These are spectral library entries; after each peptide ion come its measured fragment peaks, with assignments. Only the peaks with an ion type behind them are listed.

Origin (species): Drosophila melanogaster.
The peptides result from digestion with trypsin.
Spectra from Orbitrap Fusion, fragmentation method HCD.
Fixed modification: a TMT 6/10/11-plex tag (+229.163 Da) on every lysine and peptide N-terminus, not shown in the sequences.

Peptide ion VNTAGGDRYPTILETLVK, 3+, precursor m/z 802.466
136.076	11	imm(Y)
230.170	100	intact tag
301.243	24	a1
329.238	28	b1
376.275	63	y1
443.281	14	b2
475.344	35	y2
500.772	25	b8²⁺
544.329	11	b3
588.428	18	y3
615.366	16	b4
689.476	30	y4
781.480	16	y11²⁺
781.981	25	y11²⁺+i
796.796	15	p-NH3³⁺
818.519	21	y5
844.437	24	b7
858.960	13	b14²⁺
859.461	23	b14²⁺+i
909.484	11	b15²⁺
909.985	24	b15²⁺+i
931.603	18	y6
983.511	16	b8-NH3
1146.574	14	b9-NH3
1242.787	10	y9
1243.790	10	y9+i
Match confidence: very strong

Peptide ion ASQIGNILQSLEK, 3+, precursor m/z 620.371
230.170	37	intact tag
242.150	5	int. QI
301.207	6	b1
376.275	51	y1
388.239	5	b2
487.307	7	y2-H2O
505.318	63	y2
516.297	47	b3
618.402	24	y3
629.381	23	b4
686.403	28	b5
705.434	50	y4
772.450	11	a6
800.445	100	b6
815.482	8	y5-H2O
816.462	10	y5-NH3
833.492	28	y5
885.535	8	a7
913.530	30	b7
946.576	10	y6
1026.615	9	b8
Match confidence: very strong

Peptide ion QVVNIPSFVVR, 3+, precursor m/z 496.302
120.081	4	imm(F)
157.097	5	int. PS-CO
158.092	2	y1-NH3
167.081	3	int. PS-H2O
171.149	1	int. VV-CO
175.119	14	y1
185.092	6	int. PS
199.144	2	int. VV
207.113	2	int. SF-CO
214.118	3	int. VN
219.149	2	int. FV-CO
230.170	6	intact tag
235.107	4	int. SF
247.144	2	int. FV
257.160	6	y2-NH3
274.187	4	y2
314.149	8	int. PSF-H2O
330.233	5	a1
332.160	12	int. PSF
334.176	4	int. SFV
352.708	7	y6²⁺
356.229	2	y3-NH3
358.228	40	b1
373.255	5	y3
429.302	9	a2
431.228	9	int. PSFV
457.296	69	b2
503.296	1	y4-NH3
520.323	15	y4
528.370	4	a3
530.296	2	int. PSFVV
556.365	47	b3
589.345	2	y5-H2O
607.355	38	y5
642.413	12	a4
670.408	100	b4
686.398	9	y6-H2O
687.382	3	y6-NH3
704.408	97	y6
755.497	4	a5
783.492	6	b5
817.493	2	y7
931.535	4	y8
Match confidence: very strong